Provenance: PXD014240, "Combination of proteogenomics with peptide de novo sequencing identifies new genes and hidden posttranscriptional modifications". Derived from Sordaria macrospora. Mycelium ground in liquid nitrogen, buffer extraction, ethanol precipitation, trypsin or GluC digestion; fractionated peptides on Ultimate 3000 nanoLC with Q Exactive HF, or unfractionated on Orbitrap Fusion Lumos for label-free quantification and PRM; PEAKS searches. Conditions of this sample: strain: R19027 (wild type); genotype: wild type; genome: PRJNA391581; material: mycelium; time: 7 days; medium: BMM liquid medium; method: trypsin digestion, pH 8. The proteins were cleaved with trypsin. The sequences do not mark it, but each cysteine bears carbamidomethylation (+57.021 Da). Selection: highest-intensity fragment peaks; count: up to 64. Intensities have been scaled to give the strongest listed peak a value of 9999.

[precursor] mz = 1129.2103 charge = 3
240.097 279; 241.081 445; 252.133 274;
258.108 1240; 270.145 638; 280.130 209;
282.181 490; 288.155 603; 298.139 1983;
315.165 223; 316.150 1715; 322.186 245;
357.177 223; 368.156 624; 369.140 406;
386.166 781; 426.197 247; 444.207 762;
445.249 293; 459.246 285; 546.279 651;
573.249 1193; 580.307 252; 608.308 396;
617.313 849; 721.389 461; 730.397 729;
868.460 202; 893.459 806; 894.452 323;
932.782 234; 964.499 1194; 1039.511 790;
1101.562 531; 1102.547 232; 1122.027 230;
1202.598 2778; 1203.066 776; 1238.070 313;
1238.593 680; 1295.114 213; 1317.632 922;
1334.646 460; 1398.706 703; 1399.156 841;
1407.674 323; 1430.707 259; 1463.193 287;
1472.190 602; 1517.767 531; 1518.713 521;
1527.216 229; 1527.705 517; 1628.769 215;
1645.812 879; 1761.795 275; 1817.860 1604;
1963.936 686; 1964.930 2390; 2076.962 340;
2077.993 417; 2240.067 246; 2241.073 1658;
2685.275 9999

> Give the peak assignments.
int QE-H2O (240.097), int QE (258.108), int PLA (282.181), a3 (288.155), b3-H2O (298.139), int SVQ (315.165), b3 (316.150), y2 (322.186), int VQE (357.177), int QEQ-H2O (368.156), int QEQ (386.166), b4-H2O (426.197), b4 (444.207), y3 (459.246), y4 (546.279), b5 (573.249), int PLAYY (608.308), y5 (617.313), int PLAYYL (721.389), y6 (730.397), y7 (893.459), y8 (964.499), y18 2+ (1039.511), y9 (1101.562), y10 (1202.598), b21-NH3 2+ (1203.066), y21 2+ (1238.070), b22-NH3 2+ (1238.593), y11 (1317.632), y23-NH3 2+ (1334.646), y12 (1430.707), y25-NH3 2+ (1463.193), y13 (1517.767), y26-NH3 2+ (1527.216), y26-NH3 2+ isotope (1527.705), y28 2+ (1628.769), y14 (1645.812), y16 (1817.860), y17 (1964.930), y18 (2077.993), y19 (2241.073), y23 (2685.275)

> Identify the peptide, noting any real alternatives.
(ac)-SSVQEQPLAYYLFGDQSLDTHAYLASHFR, 99%

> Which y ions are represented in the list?
y2, y3, y4, y5, y6, y7, y8, y9, y10, y11, y12, y13, y14, y16, y17, y18, y19, y21, y23 and y28.